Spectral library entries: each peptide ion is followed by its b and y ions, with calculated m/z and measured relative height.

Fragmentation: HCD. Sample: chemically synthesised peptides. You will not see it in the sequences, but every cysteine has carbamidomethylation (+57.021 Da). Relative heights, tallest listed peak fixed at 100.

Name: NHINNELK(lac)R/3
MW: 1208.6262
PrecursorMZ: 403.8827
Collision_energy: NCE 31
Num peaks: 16
175.119 100 y1
188.121 4 y2^2+
244.663 4 y3^2+
252.109 36 b2
297.143 2 b5^2+
365.193 23 b3
375.235 85 y2
479.236 18 b4
488.319 90 y3
518.265 1 b8^2+
593.279 22 b5
617.362 10 y4
722.322 8 b6
731.405 1 y5
835.406 1 b7
845.448 1 y6

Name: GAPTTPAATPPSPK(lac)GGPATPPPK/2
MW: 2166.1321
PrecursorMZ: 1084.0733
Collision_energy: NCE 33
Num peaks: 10
129.066 2 b2
147.113 9 y1
226.119 6 b3
244.166 17 y2
327.166 2 b4
341.218 2 y3
438.271 3 y4
962.494 4 b11
1020.044 100 y21^2+
1403.717 3 b15

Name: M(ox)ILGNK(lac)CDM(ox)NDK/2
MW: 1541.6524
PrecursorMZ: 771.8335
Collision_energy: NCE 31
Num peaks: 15
147.113 23 y1
261.127 100 b2
374.211 76 b3
376.183 19 y3
399.641 3 y6^2+
431.232 1 b4
499.700 1 y7^2+
523.218 17 y4
545.275 6 b5
556.721 1 y8^2+
638.245 16 y5
698.316 1 y11^2+
745.391 8 b6
1020.449 3 b8
1169.456 13 y9

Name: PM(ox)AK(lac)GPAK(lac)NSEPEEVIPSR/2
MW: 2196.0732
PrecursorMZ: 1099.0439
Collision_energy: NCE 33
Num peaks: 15
175.119 29 y1
245.095 46 b2
316.133 37 b3
359.204 100 y3
472.288 35 y4
516.249 18 b4
571.356 19 y5
573.270 17 b5
926.494 67 y8
1055.519 40 b9
1142.551 16 b10
1142.569 16 y10
1256.612 29 y11
1624.818 22 y14
1681.839 33 y15

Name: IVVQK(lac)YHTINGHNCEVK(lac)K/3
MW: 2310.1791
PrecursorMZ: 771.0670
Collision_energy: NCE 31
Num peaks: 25
147.113 18 y1
213.160 100 b2
312.228 10 b3
347.229 32 y2
425.210 1 y6^2+
440.287 3 b4
446.297 13 y3
521.290 1 b8^2+
522.251 3 y8^2+
575.340 4 y4
634.854 1 b10^2+
640.403 3 b5
731.894 1 b12^2+
788.915 2 b13^2+
803.466 1 b6
836.399 1 y13^2+
868.930 1 b14^2+
940.525 4 b7
1041.573 2 b8
1043.494 5 y8
1154.657 2 b9
1268.700 1 b10
1325.721 2 b11
1371.669 1 y11
1462.780 1 b12

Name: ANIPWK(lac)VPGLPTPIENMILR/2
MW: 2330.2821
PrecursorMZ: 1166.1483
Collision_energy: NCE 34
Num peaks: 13
175.119 6 y1
186.087 5 b2
396.224 2 b4
532.328 2 y4
646.370 4 y5
782.420 6 b6
881.488 8 b7
985.550 4 y8
1183.650 27 y10
1353.756 4 y12
1450.809 100 y13
1549.877 14 y14
1749.993 2 y15

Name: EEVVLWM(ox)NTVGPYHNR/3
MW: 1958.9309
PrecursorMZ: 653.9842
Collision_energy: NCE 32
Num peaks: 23
175.119 100 y1
259.092 90 b2
295.146 4 y4^2+
343.672 21 y5^2+
358.161 34 b3
372.183 26 y6^2+
421.717 5 y7^2+
426.221 35 y3
457.229 12 b4
602.780 11 y10^2+
686.337 17 y5
695.820 31 y11^2+
743.358 82 y6
752.362 24 y12^2+
756.393 3 b6
801.896 6 y13^2+
842.427 42 y7
893.417 18 b15^2+
915.951 8 y15^2+
943.474 6 y8
1057.517 26 y9
1204.553 12 y10
1390.632 8 y11